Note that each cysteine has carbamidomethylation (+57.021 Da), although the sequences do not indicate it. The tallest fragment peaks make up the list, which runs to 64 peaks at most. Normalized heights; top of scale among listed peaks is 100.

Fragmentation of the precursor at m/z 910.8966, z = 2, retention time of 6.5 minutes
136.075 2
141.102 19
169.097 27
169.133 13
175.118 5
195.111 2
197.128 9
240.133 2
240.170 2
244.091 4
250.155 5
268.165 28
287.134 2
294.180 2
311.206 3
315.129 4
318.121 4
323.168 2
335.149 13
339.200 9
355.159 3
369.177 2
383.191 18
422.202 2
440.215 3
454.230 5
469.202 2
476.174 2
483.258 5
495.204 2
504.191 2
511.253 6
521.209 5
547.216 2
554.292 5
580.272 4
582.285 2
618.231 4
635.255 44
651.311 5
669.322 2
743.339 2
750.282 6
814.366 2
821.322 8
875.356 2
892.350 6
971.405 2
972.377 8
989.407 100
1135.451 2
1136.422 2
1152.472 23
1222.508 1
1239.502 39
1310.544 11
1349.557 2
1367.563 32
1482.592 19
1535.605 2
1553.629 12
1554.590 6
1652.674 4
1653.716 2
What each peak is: 175.118 -> y1; 335.149 -> y2; 521.209 -> y4; 635.255 -> y5; 750.282 -> y6; 821.322 -> y7; 892.350 -> y8; 989.407 -> y9; 495.204 -> y9++; 1152.472 -> y10; 1239.502 -> y11; 1310.544 -> y12; 1367.563 -> y13; 1482.592 -> y14; 1553.629 -> y15; 1652.674 -> y16; 169.097 -> b2; 268.165 -> b3; 339.200 -> b4; 454.230 -> b5; 511.253 -> b6; 582.285 -> b7; 669.322 -> b8; 318.121 -> y2-NH3; 504.191 -> y4-NH3; 618.231 -> y5-NH3; 971.405 -> y9-H2O; 972.377 -> y9-NH3; 1135.451 -> y10-NH3; 1349.557 -> y13-H2O; 1535.605 -> y15-H2O; 250.155 -> b3-H2O; 651.311 -> b8-H2O; 814.366 -> b9-H2O; 141.102 -> a2; 240.170 -> a3; 311.206 -> a4; 483.258 -> a6; 554.292 -> a7; 169.133 -> internal PV-CO; 197.128 -> internal PV; 240.133 -> internal PAA; 244.091 -> internal ADG; 315.129 -> internal ADGA; 355.159 -> internal PAAD; 383.191 -> internal PVAD; 440.215 -> internal PVADG; 469.202 -> internal PAADN; 136.075 -> Imm-Y
Possible identities: {"APVADGASYPAADNGECR": "confident, 99%"}
Mods: only the fixed ones
Calculated mass: 1819.7795 Da
Precursor mass error: -0.5 ppm
Intensity explained: 94%
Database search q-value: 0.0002
Observed mass: 1819.779 Da
Stretches of unproven order: A1-P2, G15-E16

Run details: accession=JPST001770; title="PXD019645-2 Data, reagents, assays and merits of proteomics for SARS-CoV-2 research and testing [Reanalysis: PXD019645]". The protein sample was treated with trypsin for digestion. Recorded on Orbitrap Fusion Lumos.